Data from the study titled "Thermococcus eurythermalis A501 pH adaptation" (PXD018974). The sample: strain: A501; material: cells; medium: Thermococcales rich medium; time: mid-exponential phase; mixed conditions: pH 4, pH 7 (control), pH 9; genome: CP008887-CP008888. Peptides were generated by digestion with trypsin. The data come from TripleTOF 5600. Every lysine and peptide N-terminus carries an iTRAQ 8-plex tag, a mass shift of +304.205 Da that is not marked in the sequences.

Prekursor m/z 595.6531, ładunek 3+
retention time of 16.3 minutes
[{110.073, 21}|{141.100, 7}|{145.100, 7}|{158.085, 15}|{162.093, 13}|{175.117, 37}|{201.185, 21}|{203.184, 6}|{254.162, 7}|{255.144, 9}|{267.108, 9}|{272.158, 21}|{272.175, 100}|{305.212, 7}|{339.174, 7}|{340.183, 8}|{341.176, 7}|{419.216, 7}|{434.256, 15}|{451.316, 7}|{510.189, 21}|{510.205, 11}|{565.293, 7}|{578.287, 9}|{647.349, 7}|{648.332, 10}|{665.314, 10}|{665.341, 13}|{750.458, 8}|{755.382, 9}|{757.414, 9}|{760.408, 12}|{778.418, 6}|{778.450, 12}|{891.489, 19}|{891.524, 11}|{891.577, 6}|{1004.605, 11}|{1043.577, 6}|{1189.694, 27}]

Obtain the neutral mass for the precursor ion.
First m/z − 1.00728, then × 3: 1783.937 Da.

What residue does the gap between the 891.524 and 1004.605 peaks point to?
That is a gap of 113.081, so it matches leucine or isoleucine (L/I) (residue mass 113.084).

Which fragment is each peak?
110.07  H immonium
175.12  y1
254.16  y2-H2O
255.14  y2-NH3
267.11  int(HE)
272.18  y2
305.21  tag ion
434.26  b1
510.19  int(HEQD)
578.29  b3
647.35  b4-H2O
665.34  b4
757.41  b11(2+)
760.41  b5-H2O
778.42  b5
891.52  b6
1004.61  b7

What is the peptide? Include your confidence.
EGSSILIHEQDPR
Estimated confidence: 99%
Other contenders: none

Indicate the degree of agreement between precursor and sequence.
From the calculated m/z, 595.6530, an error of +0.2 ppm follows.